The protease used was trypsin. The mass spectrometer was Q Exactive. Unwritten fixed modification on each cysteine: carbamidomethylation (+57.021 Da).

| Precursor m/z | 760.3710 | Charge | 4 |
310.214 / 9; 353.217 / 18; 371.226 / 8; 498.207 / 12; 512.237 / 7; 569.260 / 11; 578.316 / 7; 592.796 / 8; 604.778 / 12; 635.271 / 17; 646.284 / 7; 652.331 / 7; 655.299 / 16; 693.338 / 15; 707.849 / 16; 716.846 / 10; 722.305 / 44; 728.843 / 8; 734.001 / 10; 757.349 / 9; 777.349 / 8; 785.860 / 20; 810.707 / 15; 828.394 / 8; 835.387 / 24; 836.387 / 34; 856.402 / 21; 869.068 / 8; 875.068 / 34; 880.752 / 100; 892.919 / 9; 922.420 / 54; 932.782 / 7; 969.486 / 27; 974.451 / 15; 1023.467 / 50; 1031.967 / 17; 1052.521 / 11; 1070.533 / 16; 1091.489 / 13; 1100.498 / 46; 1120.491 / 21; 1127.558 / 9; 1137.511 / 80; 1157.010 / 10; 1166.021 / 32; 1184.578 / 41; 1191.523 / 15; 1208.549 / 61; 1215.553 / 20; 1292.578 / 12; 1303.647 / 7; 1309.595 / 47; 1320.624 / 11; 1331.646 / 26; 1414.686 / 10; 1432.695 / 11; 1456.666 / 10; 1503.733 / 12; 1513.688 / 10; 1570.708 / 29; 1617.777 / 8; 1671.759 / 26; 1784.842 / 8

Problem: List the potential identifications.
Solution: ELGVPIVMHDYLTGGFTANTSLSHYCR (0.99)

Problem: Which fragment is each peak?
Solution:
  635.271 y4
  722.305 y5
  835.387 y6
  922.420 y7
  1023.467 y8
  512.237 y8++
  1137.511 y9
  569.260 y9++
  1208.549 y10
  604.778 y10++
  1309.595 y11
  655.299 y11++
  1456.666 y12
  728.843 y12++
  1513.688 y13
  757.349 y13++
  1570.708 y14
  785.860 y14++
  1671.759 y15
  836.387 y15++
  1784.842 y16
  892.919 y16++
  974.451 y17++
  1031.967 y18++
  1100.498 y19++
  734.001 y19+++
  1166.021 y20++
  1215.553 y21++
  810.707 y21+++
  1320.624 y23++
  880.752 y23+++
  932.782 y25+++
  1120.491 y9-NH3
  1191.523 y10-NH3
  1292.578 y11-NH3
  777.349 y14-NH3++
  1091.489 y19-H2O++
  1157.010 y20-H2O++
  310.214 internal VPI
  578.316 internal PIVMH
  693.338 internal PIVMHD

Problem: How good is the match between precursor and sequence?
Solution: The mass error is +4.0 ppm, as the calculated m/z is 760.3679.

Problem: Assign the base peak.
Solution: m/z 880.752 corresponds to y23+++, i.e. the last 23 residues (PIVMHDYLTGGFTANTSLSHYCR), charge 3+.

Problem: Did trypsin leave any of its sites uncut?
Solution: The peptide contains none.